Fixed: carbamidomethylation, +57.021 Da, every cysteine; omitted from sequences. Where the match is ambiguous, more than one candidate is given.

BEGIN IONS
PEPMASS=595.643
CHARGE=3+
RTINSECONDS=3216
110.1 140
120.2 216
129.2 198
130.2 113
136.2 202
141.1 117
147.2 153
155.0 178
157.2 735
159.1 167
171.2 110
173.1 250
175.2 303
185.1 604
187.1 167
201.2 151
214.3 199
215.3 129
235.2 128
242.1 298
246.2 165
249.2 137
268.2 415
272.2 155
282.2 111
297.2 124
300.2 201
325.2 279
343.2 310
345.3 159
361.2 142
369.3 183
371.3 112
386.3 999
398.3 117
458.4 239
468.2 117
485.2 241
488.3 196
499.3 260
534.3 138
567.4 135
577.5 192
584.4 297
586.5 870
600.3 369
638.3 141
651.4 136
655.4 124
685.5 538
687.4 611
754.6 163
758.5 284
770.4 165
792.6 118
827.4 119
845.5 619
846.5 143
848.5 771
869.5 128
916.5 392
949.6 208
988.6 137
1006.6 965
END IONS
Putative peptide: ATLPDSANVASASTIPNR, probability 99%
Modifications: none
Chemical formula: C74H125N23O28
Monoisotopic mass: 1783.9064 Da
Bond coverage: 10 of 17
Measured neutral mass: 1783.907 Da
Residues the ladder does not order: A1-T2, L3-N8, P16-N17
Fragment ions:
- 175.2: y1 +R
- 386.3: y3 +PN
- 499.3: y4 +I
- 600.3: y5 +T
- 687.4: y6 +S
- 758.5: y7 +A
- 845.5: y8 +S
- 916.5: y9 +A
- 173.1: b2 +AT
- 770.4: b8
- 869.5: b9 +V
- 157.2: y1-18
- 268.2: b3-18
- 638.3: b7-18
- 584.4: b13-18^2
- 846.5: y8 isotope

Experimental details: The sample was taken from Salmonella phage SPN3US. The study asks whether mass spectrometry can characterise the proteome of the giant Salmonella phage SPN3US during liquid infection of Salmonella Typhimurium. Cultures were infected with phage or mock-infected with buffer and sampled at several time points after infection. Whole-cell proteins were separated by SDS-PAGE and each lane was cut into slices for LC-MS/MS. Experimental condition: material: cells; medium: M9CA medium with glucose. Proteins were proteolysed with trypsin. MS instrument: Orbitrap Fusion Lumos. Fragment tolerance: 0.5 m/z.